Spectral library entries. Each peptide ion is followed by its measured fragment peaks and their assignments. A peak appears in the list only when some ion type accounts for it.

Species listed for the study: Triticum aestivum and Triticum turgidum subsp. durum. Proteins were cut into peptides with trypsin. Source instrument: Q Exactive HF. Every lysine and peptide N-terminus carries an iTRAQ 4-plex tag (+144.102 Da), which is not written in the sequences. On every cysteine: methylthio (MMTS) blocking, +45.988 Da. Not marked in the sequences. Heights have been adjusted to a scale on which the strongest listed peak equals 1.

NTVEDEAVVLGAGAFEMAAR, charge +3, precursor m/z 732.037
102.055(0.028) E immonium
112.086(0.012) R-NH3 immonium
120.081(0.071) F immonium
145.109(0.058) tag ion
158.092(0.024) y1-NH3
171.112(0.023) int. AV
175.119(0.133) y1
185.164(0.024) int. VL-CO
201.122(0.013) int. TV
213.158(0.022) int. VL
229.129(0.029) y2-NH3
246.155(0.017) y2
259.152(0.016) b1
270.180(0.019) int. AVV
277.117(0.031) int. FE
317.194(0.058) y3
360.196(0.018) b2
448.230(0.101) y4
459.266(0.087) b3
577.270(0.053) y5
588.310(0.110) b4
646.353(0.031) y13++
703.334(0.185) b5
724.338(0.172) y6
795.377(0.089) y7
804.387(0.025) a6
832.377(0.425) b6
852.398(0.417) y8
903.413(1.000) b7
923.438(0.206) y9
980.457(0.957) y10
1002.482(0.721) b8
1093.537(0.273) y11
1101.557(0.183) b9
1192.599(0.109) y12
Estimated confidence: 99%

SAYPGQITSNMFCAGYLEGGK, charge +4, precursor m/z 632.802
101.071(0.091) Q immonium
120.080(0.252) F immonium
136.076(0.550) Y immonium
145.109(0.147) tag ion
215.139(0.081) int. IT
283.138(0.129) int. PGQ
291.213(0.296) y1
348.236(0.178) y2
405.257(0.728) y3
438.247(0.114) a3
466.243(1.000) b3
516.282(0.181) y4-H2O
534.301(0.504) y4
620.315(0.126) b5
647.383(0.138) y5
748.372(0.635) b6
861.446(0.172) b7
867.476(0.117) y7
1087.484(0.102) y9
Estimated confidence: 99%